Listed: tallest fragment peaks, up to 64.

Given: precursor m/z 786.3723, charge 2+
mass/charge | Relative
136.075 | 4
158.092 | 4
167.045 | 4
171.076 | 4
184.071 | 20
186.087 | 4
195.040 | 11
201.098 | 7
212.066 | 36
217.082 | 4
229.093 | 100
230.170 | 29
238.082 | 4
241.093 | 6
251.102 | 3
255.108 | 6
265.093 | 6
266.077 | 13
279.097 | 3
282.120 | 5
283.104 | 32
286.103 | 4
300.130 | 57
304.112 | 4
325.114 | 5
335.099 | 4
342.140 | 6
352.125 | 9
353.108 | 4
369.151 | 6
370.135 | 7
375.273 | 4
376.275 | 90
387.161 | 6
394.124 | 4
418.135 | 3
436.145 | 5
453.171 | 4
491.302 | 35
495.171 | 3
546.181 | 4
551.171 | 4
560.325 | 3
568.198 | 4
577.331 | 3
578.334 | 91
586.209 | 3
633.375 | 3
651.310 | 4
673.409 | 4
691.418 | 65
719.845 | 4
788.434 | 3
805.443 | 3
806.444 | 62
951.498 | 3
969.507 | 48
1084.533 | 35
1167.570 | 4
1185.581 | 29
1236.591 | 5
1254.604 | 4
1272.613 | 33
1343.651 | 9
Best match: NNASTDYDLSDK[+229.1629] (0.99)
Mass error: -0.9 ppm | Intensity explained: 85% | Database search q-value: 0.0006 | Measured neutral mass: 1570.730 Da | Stretches of unproven order: none
What each peak is:
mz,ion
136.08,immonium Y
158.09,internal NA-CO
186.09,internal NA
201.10,a2
212.07,b2-NH3
217.08,internal TD
229.09,b2
230.17,whole tag
251.10,internal DY-CO
279.10,internal DY
282.12,b3-H2O
283.10,b3-NH3
286.10,internal STD-H2O
300.13,b3
304.11,internal STD
369.15,b4-H2O
370.14,b4-NH3
376.28,y1
387.16,b4
394.12,internal DYD
491.30,y2
495.17,internal TDYD
560.33,y3-H2O
578.33,y3
586.21,b6-NH3
673.41,y4-H2O
691.42,y4
788.43,y5-H2O
806.44,y5
951.50,y6-H2O
969.51,y6
1084.53,y7
1167.57,y8-H2O
1185.58,y8
1254.60,y9-H2O
1272.61,y9
1343.65,y10

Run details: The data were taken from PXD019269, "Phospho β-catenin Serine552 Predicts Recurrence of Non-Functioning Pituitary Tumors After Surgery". The sample was obtained from Homo sapiens. Recorded for this sample: material: pituitary tumour tissue; clinical group: non-functioning pituitary tumour; extract: TiO2 phosphopeptide enrichment; tmt channels: non-invasive/non-recurrent (126), invasive (127, 129), recurrent (130); fraction: bRPLC fraction 2. The digesting enzyme was trypsin. Spectra from LTQ Orbitrap, fragmentation method HCD.